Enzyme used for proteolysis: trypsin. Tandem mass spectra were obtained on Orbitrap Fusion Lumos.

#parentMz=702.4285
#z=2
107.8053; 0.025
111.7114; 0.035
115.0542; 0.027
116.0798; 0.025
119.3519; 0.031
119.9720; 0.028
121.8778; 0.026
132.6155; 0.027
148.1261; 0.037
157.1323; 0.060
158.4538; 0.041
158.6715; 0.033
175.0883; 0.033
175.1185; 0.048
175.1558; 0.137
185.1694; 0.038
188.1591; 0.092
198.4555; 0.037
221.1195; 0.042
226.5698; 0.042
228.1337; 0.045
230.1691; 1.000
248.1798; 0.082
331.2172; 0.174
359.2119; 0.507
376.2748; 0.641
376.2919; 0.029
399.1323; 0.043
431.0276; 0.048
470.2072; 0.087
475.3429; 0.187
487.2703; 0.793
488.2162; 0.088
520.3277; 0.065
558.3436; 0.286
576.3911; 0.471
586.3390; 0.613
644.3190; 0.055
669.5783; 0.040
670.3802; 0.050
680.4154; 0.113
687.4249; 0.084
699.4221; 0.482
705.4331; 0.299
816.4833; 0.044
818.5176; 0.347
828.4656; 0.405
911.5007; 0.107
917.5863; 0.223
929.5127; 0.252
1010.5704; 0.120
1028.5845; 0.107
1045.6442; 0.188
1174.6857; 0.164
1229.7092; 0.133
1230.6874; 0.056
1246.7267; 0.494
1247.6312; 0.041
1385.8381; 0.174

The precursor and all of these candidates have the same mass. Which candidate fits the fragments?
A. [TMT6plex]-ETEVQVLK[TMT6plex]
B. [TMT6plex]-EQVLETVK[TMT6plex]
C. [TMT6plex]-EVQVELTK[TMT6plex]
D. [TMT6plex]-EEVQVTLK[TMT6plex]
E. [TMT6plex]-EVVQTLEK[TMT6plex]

Best fit: B

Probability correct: 0.99
Fragment ions:
m/z 230.1691: intact tag
m/z 487.2703: b2
m/z 376.2748: y1
m/z 586.3390: b3
m/z 359.2119: b1
m/z 699.4221: b4
m/z 576.3911: y3
m/z 828.4656: b5
m/z 818.5176: y5
m/z 705.4331: y4
m/z 558.3436: a3
m/z 929.5127: b6
m/z 917.5863: y6
m/z 1045.6442: y7
m/z 475.3429: y2
m/z 331.2172: a1
m/z 1010.5704: b7-H2O
m/z 1028.5845: b7
m/z 911.5007: b6-H2O
m/z 687.4249: y4-H2O
m/z 228.1337: int QV